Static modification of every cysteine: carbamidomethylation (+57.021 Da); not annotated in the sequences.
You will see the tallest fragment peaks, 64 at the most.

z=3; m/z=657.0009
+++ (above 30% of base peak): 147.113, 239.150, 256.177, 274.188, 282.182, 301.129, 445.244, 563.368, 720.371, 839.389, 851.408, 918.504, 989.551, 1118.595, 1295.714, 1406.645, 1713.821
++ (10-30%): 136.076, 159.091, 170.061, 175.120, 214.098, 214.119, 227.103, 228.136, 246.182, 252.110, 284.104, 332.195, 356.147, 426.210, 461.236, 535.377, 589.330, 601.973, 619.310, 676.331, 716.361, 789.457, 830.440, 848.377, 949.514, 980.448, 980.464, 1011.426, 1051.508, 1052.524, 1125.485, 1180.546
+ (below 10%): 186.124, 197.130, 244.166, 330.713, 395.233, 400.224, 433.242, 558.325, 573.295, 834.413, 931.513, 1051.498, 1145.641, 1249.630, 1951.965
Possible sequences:
- VRPPLPEEAEMMKEGQK (prob. 99%)
Modifications: none
Chemical formula: C84H141N23O27S2
Mass error: +0.0 ppm
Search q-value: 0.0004
Order not shown by the fragments: V1-R2, P3-L5, G15-Q16
Peak identities:
b5+	563.368
b15-NH3++	839.389
y7+	851.408
y15+	1713.821
b8+	918.504
b9+	989.551
y12+	1406.645
y1+	147.113
y6+	720.371
b5++	282.182
b2-NH3+	239.150
b10+	1118.595
b2+	256.177
y5+	589.330
b7+	789.457
y8+	980.448
int PE	227.103
int PEE	356.147
y4+	461.236
y7++	426.210
y3+	332.195
y10+	1180.546
b11+	1249.630
y9+	1051.498
b7++	395.233
b6++	330.713

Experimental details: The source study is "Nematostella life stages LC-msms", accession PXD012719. Source organism: Nematostella vectensis. enzyme=trypsin. These spectra were measured on Q Exactive. Fragment m/z values are singly charged equivalents where a charge could be assigned, and as recorded otherwise.